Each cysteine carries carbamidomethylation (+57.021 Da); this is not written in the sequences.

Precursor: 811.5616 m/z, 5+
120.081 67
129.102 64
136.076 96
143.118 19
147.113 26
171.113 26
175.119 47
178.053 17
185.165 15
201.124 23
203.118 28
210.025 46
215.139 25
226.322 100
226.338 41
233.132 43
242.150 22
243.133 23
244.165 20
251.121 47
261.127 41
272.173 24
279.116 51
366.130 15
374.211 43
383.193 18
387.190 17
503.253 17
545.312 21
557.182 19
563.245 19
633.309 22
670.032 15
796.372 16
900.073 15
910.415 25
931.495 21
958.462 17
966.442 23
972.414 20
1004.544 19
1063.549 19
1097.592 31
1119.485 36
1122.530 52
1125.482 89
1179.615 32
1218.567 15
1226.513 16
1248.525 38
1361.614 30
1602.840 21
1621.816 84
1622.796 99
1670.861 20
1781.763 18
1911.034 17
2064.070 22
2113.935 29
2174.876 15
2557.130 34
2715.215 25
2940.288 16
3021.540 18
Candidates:
#1 FMIQGGDFSNQNGTGGESIYGEKFEDENFHYKHDR	uncertain
Fragment annotation:
120.081: imm. F
136.076: imm. Y
175.119: y1
251.121: a2
279.116: b2
387.190: GESI internal
2113.935: y16
2557.130: y21
2715.215: y23
2940.288: y25-NH3

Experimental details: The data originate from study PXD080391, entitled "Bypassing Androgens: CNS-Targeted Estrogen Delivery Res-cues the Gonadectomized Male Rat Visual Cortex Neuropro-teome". The sample material stems from Rattus norvegicus. Digest: trypsin. The data come from Orbitrap Exploris 480.